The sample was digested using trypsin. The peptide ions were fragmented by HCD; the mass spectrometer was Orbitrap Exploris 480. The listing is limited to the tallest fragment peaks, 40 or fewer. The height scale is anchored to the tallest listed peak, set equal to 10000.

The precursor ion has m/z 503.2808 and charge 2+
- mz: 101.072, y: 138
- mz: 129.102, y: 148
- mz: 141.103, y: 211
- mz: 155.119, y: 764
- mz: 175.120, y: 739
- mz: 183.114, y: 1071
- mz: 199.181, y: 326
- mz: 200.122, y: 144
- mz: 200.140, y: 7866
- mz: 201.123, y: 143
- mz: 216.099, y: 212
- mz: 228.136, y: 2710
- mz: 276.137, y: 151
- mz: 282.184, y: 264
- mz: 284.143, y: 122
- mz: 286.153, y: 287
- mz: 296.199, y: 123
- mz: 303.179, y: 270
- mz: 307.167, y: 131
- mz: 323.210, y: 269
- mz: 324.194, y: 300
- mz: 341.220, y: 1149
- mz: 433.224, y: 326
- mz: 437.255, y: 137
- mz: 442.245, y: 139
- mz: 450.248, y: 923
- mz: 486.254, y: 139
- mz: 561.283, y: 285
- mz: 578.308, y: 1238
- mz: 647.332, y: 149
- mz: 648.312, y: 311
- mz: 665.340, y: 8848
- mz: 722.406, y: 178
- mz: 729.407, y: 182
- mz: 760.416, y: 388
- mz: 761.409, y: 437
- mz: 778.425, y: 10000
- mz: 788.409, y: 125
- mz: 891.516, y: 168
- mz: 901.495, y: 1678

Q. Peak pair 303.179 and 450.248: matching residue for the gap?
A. Measured gap 147.069 versus residue mass 147.068: a match to phenylalanine (F).

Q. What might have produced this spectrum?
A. NLLSQFQR
Est. probability: 99%

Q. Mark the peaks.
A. 175.120 -> y1 | 303.179 -> y2 | 450.248 -> y3 | 578.308 -> y4 | 665.340 -> y5 | 778.425 -> y6 | 891.516 -> y7 | 228.136 -> b2 | 341.220 -> b3 | 286.153 -> y2-NH3 | 433.224 -> y3-NH3 | 561.283 -> y4-NH3 | 647.332 -> y5-H2O | 648.312 -> y5-NH3 | 760.416 -> y6-H2O | 437.255 -> y7-H2O²⁺ | 323.210 -> b3-H2O | 324.194 -> b3-NH3 | 200.140 -> a2 | 183.114 -> int. LS-H2O | 201.123 -> int. LS | 216.099 -> int. SQ | 276.137 -> int. QF | 101.072 -> imm Q